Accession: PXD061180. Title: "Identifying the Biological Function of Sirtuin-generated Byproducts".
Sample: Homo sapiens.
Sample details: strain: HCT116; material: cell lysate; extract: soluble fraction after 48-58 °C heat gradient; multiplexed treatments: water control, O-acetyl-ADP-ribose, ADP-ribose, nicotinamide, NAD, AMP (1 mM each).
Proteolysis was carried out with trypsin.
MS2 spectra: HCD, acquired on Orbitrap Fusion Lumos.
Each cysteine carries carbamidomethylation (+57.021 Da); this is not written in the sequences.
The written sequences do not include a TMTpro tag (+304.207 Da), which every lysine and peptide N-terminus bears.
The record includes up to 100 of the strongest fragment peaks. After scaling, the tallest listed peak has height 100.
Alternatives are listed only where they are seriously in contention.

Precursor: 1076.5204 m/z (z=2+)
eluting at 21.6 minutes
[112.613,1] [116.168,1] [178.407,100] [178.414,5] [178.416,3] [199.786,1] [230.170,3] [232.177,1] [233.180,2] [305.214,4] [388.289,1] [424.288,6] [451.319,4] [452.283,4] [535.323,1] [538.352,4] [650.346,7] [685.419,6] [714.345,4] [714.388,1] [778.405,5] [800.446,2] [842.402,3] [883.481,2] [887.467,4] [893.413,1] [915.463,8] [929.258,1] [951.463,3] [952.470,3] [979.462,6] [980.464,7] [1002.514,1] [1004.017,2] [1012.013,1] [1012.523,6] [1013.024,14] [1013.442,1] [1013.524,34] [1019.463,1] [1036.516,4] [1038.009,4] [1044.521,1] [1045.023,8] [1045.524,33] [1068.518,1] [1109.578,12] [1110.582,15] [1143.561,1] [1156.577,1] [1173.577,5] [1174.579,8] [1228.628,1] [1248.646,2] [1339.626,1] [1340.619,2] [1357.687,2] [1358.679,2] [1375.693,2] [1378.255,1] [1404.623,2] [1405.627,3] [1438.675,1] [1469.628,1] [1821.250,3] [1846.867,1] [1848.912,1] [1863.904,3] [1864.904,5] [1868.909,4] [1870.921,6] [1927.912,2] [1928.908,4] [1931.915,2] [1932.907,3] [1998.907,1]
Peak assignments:
451.319 → y_1
538.352 → y_2
685.419 → y_3
800.446 → y_4
1173.577 → y_7
452.283 → b_1
714.345 → b_3
842.402 → b_4
979.462 → b_5
883.481 → y_5-CH4SO
1012.523 → y_6-CH4SO
1109.578 → y_7-CH4SO
535.323 → b_2-CH4SO
650.346 → b_3-CH4SO
778.405 → b_4-CH4SO
915.463 → b_5-CH4SO
424.288 → a_1
951.463 → a_5
1044.521 → prec-CH4SO(2+)
305.214 → whole tag
952.470 → a_5 isotope
1110.582 → y_7-CH4SO isotope
Top hit: FM(ox)DQHPEM(ox)DFSK (0.90)
PTMs: oxidation on M2 and oxidation on M8
Chemical formula: C82[13C]14H144N18[15N]4O29S2
Theoretical neutral mass: 2151.0262 Da
Precursor error: +0.0 ppm
Explained intensity: 26%
Bond coverage: 8 of 11
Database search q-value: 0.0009
Protein: Nuclear migration protein nudC (NUDC, Q9Y266)
Taxon: Homo sapiens
Measured neutral mass: 2151.026 Da